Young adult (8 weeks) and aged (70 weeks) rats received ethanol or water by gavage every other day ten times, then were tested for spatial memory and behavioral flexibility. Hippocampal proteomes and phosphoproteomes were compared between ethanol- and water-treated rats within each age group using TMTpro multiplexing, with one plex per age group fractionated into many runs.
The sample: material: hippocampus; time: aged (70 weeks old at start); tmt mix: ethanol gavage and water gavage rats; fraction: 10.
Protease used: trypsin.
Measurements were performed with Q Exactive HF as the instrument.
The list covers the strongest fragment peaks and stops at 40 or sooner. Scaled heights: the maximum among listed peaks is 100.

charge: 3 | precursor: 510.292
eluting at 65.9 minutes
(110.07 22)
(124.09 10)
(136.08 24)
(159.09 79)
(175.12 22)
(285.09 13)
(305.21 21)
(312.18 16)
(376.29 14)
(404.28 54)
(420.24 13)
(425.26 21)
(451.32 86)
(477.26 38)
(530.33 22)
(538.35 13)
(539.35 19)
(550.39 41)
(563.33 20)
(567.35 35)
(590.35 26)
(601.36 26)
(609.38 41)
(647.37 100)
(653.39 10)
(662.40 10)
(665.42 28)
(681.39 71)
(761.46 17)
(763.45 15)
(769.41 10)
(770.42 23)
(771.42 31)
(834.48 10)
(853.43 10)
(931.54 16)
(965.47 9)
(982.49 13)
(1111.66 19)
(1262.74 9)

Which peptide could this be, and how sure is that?
1. (tmtpro)-DGLGLC(cam)ALIHR | secure

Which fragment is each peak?
647.37 is b(4) | 609.38 is y(5) | 477.26 is b(2) | 590.35 is b(3) | 110.07 is immonium H | 175.12 is y(1) | 425.26 is y(3) | 305.21 is whole tag | 312.18 is y(2) | 420.24 is b(1) | 538.35 is y(4) | 769.41 is y(6)

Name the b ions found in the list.
b1, b2, b3 and b4.

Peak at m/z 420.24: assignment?
m/z 420.24 is due to b(1), that is, the first residue (D), charge 1+.

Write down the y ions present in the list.
y1, y2, y3, y4, y5 and y6.

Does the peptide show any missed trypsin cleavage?
No site was missed.